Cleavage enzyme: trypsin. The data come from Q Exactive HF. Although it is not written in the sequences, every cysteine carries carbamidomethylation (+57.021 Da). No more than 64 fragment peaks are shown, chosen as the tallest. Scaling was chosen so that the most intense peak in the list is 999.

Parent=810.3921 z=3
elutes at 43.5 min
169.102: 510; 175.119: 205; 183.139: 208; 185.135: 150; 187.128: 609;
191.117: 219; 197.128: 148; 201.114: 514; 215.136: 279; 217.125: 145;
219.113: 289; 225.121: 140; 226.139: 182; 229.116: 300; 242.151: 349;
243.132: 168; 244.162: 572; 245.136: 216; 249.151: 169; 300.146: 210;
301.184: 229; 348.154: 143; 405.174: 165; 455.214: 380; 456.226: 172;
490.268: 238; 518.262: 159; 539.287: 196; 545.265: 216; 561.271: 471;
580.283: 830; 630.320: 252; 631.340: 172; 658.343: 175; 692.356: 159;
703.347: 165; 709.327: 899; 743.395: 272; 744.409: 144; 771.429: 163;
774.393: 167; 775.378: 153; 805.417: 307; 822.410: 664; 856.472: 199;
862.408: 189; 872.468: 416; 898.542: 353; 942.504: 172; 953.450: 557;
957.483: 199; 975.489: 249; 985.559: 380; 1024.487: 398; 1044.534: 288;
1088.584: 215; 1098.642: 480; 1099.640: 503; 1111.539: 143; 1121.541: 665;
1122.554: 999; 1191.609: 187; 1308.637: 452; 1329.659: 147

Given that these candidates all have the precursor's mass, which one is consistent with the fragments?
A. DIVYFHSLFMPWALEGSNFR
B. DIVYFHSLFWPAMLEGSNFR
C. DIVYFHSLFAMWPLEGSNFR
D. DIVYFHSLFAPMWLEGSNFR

B; DIVYFHSLFWPAMLEGSNFR.

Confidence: 99%
Peak annotations:
* 175.119 = y1
* 580.283 = y5
* 709.327 = y6
* 822.410 = y7
* 953.450 = y8
* 1024.487 = y9
* 1121.541 = y10
* 561.271 = y10(2+)
* 229.116 = b2
* 775.378 = b6
* 862.408 = b7
* 975.489 = b8
* 1122.554 = b9
* 1308.637 = b10
* 703.347 = b11(2+)
* 957.483 = b8-H2O